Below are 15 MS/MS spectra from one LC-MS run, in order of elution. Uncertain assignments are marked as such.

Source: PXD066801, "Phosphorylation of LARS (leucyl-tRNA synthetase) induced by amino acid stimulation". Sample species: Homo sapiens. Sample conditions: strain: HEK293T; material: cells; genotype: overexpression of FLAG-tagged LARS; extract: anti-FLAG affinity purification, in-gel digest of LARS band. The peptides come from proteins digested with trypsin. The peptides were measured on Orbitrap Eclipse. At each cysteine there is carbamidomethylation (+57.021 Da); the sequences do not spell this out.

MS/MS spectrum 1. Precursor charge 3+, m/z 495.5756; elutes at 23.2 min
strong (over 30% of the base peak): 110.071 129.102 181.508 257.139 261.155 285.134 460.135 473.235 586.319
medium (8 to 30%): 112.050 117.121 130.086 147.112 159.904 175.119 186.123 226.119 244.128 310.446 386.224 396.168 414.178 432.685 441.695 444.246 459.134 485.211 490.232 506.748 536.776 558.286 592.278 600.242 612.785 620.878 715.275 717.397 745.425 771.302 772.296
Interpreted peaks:
| m/z | ion |
|---|---|
| 147.112 | y1 |
| 261.155 | y2 |
| 473.235 | y4 |
| 586.319 | y5 |
| 386.224 | y7^2 |
| 285.134 | b2 |
| 414.178 | b3 |
| 485.211 | b4 |
| 600.242 | b5 |
| 771.302 | b7 |
| 506.748 | b9^2 |
| 612.785 | b11^2 |
| 129.102 | y1-H2O |
| 130.086 | y1-NH3 |
| 244.128 | y2-NH3 |
| 592.278 | y11-NH3^2 |
| 396.168 | b3-H2O |
| 441.695 | b8-NH3^2 |
| 257.139 | a2 |
| 186.123 | internal GK |
| 110.071 | immonium H |
Best hit: HFEAN[Deamidated]NGKLPDNK, 0.65; HFEANN[Deamidated]GKLPDNK, 0.35
Localization is not certain.
Protein's organism: Homo sapiens

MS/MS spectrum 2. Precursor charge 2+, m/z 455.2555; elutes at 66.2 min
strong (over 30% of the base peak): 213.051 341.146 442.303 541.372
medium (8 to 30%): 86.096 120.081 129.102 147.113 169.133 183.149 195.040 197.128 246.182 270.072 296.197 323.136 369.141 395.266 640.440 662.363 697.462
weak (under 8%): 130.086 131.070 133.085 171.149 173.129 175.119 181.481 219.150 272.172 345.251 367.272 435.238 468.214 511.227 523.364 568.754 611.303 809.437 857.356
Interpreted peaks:
| m/z | ion |
|---|---|
| 147.113 | y1 |
| 246.182 | y2 |
| 345.251 | y3 |
| 442.303 | y4 |
| 541.372 | y5 |
| 640.440 | y6 |
| 697.462 | y7 |
| 213.051 | b2 |
| 270.072 | b3 |
| 369.141 | b4 |
| 468.214 | b5 |
| 129.102 | y1-H2O |
| 130.086 | y1-NH3 |
| 195.040 | b2-H2O |
| 341.146 | a4 |
| 169.133 | internal VP-CO |
| 197.128 | internal VP |
| 296.197 | internal VVP |
| 395.266 | internal VVPV |
Best hit: DN[Ammonia-loss]GVVPVVK, 0.75

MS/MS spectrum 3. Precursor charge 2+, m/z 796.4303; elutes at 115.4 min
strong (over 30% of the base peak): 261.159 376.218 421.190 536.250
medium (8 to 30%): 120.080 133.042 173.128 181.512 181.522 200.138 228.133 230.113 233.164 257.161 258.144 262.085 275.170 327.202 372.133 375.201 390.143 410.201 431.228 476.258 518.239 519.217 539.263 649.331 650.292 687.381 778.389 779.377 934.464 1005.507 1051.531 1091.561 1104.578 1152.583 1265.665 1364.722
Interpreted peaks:
| m/z | ion |
|---|---|
| 934.464 | y8 |
| 1005.507 | y9 |
| 1104.578 | y10 |
| 1364.722 | y12 |
| 228.133 | b2 |
| 375.201 | b3 |
| 200.138 | a2 |
| 120.080 | immonium F |
Best hit: NIFLVAATLRPETM[Oxidation], 0.45; NIVLTGGNSLFPGFR, 0.25
More than one sequence is compatible with the scan.

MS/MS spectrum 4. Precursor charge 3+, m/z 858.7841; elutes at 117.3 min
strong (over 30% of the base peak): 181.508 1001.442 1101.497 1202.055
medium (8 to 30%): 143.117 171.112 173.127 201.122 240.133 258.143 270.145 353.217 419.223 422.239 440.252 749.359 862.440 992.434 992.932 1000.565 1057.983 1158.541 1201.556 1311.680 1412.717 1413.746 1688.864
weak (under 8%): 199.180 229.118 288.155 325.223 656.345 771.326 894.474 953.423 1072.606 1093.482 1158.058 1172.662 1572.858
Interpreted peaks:
| m/z | ion |
|---|---|
| 1311.680 | y11 |
| 656.345 | y11^2 |
| 1412.717 | y12 |
| 1688.864 | y14 |
| 894.474 | y15^2 |
| 171.112 | b2 |
| 143.117 | a2 |
Best hit: AVLM[Oxidation]ENIVYLTN[Deamidated]SLELEHIEVK, 0.50

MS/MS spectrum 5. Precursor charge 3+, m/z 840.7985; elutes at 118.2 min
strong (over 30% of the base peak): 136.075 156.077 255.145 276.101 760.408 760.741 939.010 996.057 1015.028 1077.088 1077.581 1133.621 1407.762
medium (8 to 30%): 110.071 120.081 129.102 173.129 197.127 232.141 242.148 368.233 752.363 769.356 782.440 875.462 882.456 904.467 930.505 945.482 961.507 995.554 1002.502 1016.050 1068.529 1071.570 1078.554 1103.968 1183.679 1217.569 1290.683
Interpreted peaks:
| m/z | ion |
|---|---|
| 156.077 | y1 |
| 255.145 | y2 |
| 368.233 | y3 |
| 1015.028 | y18^2 |
| 1071.570 | y19^2 |
| 760.408 | y20^3 |
| 882.456 | b16^2 |
| 939.010 | b17^2 |
| 995.554 | b18^2 |
| 1077.088 | b19^2 |
| 1133.621 | b20^2 |
| 930.505 | b17-NH3^2 |
| 110.071 | immonium H |
| 136.075 | immonium Y |
| 760.741 | y20^3+i |
| 1077.581 | b19^2+i |
Best hit: KIHLTEN[Deamidated]GIRVDIGDTIIYLVH, 0.70

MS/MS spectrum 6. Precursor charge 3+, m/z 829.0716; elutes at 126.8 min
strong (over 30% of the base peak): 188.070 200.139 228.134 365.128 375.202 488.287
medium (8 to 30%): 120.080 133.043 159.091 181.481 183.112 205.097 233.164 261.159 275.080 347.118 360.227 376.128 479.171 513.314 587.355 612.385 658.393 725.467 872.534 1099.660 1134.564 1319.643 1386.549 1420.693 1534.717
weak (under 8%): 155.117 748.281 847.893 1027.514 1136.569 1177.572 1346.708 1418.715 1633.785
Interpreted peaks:
| m/z | ion |
|---|---|
| 205.097 | y1 |
| 365.128 | y2 |
| 479.171 | y3 |
| 1386.549 | y11 |
| 228.134 | b2 |
| 375.202 | b3 |
| 488.287 | b4 |
| 587.355 | b5 |
| 658.393 | b6 |
| 1099.660 | b10 |
| 347.118 | y2-H2O |
| 1177.572 | y20-NH3^2 |
| 200.139 | a2 |
| 233.164 | internal IF-CO |
| 261.159 | internal IF |
| 275.080 | internal NC |
| 360.227 | internal FLV |
| 376.128 | internal TNC |
| 120.080 | immonium F |
| 133.043 | immonium C(cam) |
| 159.091 | immonium W |
Best hit: NIFLVAATLRPETM[Oxidation]FGQTNCW, 0.90
Formula: C111H169N29O32S2
Calculated mass: 2484.1930 Da
Cleavages seen: 9 of 20
Protein's organism: Homo sapiens

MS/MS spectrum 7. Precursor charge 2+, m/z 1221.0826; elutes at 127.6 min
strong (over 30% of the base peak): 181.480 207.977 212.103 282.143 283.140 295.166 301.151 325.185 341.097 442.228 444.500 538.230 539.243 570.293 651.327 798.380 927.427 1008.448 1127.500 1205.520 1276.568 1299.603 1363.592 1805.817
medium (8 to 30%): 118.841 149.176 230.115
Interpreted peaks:
| m/z | ion |
|---|---|
| 295.166 | y2 |
| 538.230 | b4 |
| 651.327 | b5 |
| 798.380 | b6 |
| 927.427 | b7 |
| 1205.520 | b9 |
| 1276.568 | b10 |
| 1363.592 | b11 |
| 1008.448 | b18-H2O^2 |
| 212.103 | internal QT-H2O |
| 230.115 | internal QT |
| 283.140 | internal AQT-H2O |
| 301.151 | internal AQT |
| 442.228 | internal PTTAA |
| 570.293 | internal PTTAAQ |
Best hit: M[Oxidation]KFDIFEDYASPTTAAQTLLY, 0.90
Formula: C112H165N23O36S
Calculated mass: 2440.1508 Da
Cleavages seen: 8 of 20
Protein's organism: Homo sapiens

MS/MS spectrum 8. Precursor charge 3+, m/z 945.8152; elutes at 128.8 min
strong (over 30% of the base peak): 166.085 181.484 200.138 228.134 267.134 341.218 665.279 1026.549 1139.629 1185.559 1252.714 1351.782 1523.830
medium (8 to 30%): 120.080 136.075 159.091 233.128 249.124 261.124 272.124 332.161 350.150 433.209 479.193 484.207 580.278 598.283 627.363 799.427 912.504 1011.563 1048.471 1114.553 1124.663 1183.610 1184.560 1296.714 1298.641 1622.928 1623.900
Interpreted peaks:
| m/z | ion |
|---|---|
| 166.085 | y1 |
| 267.134 | y2 |
| 598.283 | y5 |
| 228.134 | b2 |
| 341.218 | b3 |
| 1026.549 | b9 |
| 1139.629 | b10 |
| 1252.714 | b11 |
| 1351.782 | b12 |
| 1523.830 | b14 |
| 249.124 | y2-H2O |
| 580.278 | y5-H2O |
| 200.138 | a2 |
| 233.128 | internal PY-CO |
| 261.124 | internal PY |
| 272.124 | internal VGD |
| 332.161 | internal PYA |
| 433.209 | internal PYAT |
| 120.080 | immonium F |
| 136.075 | immonium Y |
Best hit: NIILEEGKEILVGDVGQTVDDPYATF, 0.90
Formula: C127H199N29O44
Calculated mass: 2834.4226 Da
Cleavages seen: 10 of 25
Protein's organism: Homo sapiens

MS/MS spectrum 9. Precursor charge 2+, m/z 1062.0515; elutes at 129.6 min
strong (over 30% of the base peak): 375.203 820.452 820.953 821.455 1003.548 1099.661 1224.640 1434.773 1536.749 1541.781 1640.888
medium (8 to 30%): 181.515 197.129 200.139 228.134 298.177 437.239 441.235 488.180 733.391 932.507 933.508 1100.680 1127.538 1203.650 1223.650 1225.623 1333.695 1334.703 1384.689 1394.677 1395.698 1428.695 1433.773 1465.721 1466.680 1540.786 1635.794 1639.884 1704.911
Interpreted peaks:
| m/z | ion |
|---|---|
| 1394.677 | y12 |
| 1465.721 | y13 |
| 1536.749 | y14 |
| 228.134 | b2 |
| 375.203 | b3 |
| 1099.661 | b10 |
| 1704.911 | b15 |
| 200.139 | a2 |
Best hit: NIFLVAATLRPETMFGQTN, 0.90
Formula: C95H151N25O28S
Calculated mass: 2122.0881 Da
Cleavages seen: 7 of 18
Protein's organism: Homo sapiens

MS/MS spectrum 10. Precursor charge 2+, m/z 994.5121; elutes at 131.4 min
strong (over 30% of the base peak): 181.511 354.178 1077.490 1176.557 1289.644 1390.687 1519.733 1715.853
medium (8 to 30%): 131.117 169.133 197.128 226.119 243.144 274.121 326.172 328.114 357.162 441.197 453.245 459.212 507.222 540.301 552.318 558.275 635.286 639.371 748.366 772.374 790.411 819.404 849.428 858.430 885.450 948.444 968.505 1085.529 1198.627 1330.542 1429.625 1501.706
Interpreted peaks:
| m/z | ion |
|---|---|
| 790.411 | y7 |
| 772.374 | b7 |
| 885.450 | b8 |
| 1085.529 | b10 |
| 1198.627 | b11 |
Best hit: EALAQCVLAEIPQQVVGY, 0.55

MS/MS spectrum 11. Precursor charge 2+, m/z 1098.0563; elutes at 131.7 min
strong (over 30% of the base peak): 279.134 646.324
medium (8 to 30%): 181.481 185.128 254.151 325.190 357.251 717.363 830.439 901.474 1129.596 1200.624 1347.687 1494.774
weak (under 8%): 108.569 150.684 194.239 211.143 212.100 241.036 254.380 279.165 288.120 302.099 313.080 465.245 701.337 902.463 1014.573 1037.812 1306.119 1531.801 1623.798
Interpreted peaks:
| m/z | ion |
|---|---|
| 646.324 | y6 |
| 717.363 | y7 |
| 830.439 | y8 |
| 901.474 | y9 |
| 1014.573 | y10 |
| 1129.596 | y11 |
| 1200.624 | y12 |
| 1347.687 | y13 |
| 1494.774 | y14 |
| 1623.798 | y15 |
| 185.128 | b2 |
| 701.337 | b8 |
| 325.190 | b4-H2O |
| 1531.801 | b16-H2O |
| 288.120 | internal SAE |
Best hit: LAASASAEFFADIALAPMEAAK, 0.99
Formula: C99H155N23O31S
Calculated mass: 2194.0980 Da
Cleavages seen: 11 of 21
Protein's organism: Homo sapiens

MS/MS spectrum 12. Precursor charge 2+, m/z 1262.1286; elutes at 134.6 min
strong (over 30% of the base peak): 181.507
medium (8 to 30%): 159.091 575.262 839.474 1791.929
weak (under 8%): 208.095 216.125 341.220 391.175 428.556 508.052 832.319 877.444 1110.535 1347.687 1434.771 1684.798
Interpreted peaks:
| m/z | ion |
|---|---|
| 391.175 | y2 |
| 575.262 | y4 |
| 1684.798 | y15 |
| 839.474 | b8 |
| 341.220 | internal IQV |
| 159.091 | immonium W |
Best hit: AEIQVGLQPGQGEQLLASEPSWW, 0.60

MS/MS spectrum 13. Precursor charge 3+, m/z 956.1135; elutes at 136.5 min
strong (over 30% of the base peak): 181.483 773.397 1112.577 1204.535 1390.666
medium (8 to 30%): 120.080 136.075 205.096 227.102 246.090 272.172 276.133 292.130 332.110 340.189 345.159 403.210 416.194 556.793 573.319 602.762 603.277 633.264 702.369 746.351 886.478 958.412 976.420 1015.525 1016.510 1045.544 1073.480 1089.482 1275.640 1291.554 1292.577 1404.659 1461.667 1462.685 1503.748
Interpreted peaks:
| m/z | ion |
|---|---|
| 1204.535 | y11 |
| 602.762 | y11^2 |
| 1291.554 | y12 |
| 1404.659 | y13 |
| 1461.667 | y14 |
| 246.090 | b2 |
| 345.159 | b3 |
| 416.194 | b4 |
| 1292.577 | b11 |
| 1462.685 | b13 |
| 1089.482 | y10-H2O |
| 332.110 | internal DES |
| 633.264 | internal PSWFD |
| 746.351 | internal PSWFDI |
| 120.080 | immonium F |
Best hit: MNVAMPSWFDIIGLSPDSQEDESGIK, 0.90
Formula: C125H192N30O43S2
Calculated mass: 2865.3201 Da
Cleavages seen: 8 of 25
Protein's organism: Homo sapiens

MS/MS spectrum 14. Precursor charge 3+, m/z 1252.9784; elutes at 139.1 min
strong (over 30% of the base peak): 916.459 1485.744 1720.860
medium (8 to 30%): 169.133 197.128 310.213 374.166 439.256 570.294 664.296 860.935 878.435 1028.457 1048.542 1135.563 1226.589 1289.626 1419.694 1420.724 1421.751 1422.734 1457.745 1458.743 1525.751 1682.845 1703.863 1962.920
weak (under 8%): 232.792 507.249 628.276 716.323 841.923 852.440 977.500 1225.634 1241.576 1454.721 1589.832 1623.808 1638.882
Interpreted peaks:
| m/z | ion |
|---|---|
| 664.296 | y5 |
| 878.435 | y7 |
| 977.500 | y8 |
| 1048.542 | y9 |
| 1135.563 | y10 |
| 1623.808 | y15 |
| 1720.860 | y16 |
| 860.935 | y16^2 |
| 916.459 | b8 |
| 1289.626 | b11 |
| 1485.744 | b13 |
| 1421.751 | b13-CH4SO |
| 1457.745 | a13 |
| 169.133 | internal PV-CO |
| 197.128 | internal PV |
| 310.213 | internal VLP |
| 439.256 | internal PVIE |
| 570.294 | internal PFEPV |
| 1458.743 | a13+i |
Best hit: GIRDDM[Oxidation]VLPFEPVPVIEIPGFGNLSAVTICDELK, 0.90
Formula: C169H270N40O52S2
Calculated mass: 3755.9154 Da
Cleavages seen: 10 of 33
Protein's organism: Homo sapiens

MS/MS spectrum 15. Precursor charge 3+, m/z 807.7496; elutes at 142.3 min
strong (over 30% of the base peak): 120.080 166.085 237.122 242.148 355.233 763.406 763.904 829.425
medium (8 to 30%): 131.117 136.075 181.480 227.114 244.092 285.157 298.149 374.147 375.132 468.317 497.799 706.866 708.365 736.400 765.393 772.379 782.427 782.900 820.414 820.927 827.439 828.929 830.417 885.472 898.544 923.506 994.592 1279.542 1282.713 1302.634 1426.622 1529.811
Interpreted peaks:
| m/z | ion |
|---|---|
| 166.085 | y1 |
| 237.122 | y2 |
| 765.393 | y8 |
| 242.148 | b2 |
| 355.233 | b3 |
| 468.317 | b4 |
| 827.439 | b7 |
| 1282.713 | b11 |
| 763.406 | b13^2 |
| 828.929 | b14^2 |
| 885.472 | b15^2 |
| 923.506 | b8-NH3 |
| 820.414 | b14-NH3^2 |
| 244.092 | internal NE |
| 375.132 | internal NEM |
| 120.080 | immonium F |
| 763.904 | b13^2+i |
| 829.425 | b14^2+i |
Best hit: IQLINNMLDKVNEMIIGGGMAF, 0.90
Formula: C106H177N27O31S3
Calculated mass: 2420.2266 Da
Cleavages seen: 10 of 21
Protein's organism: Homo sapiens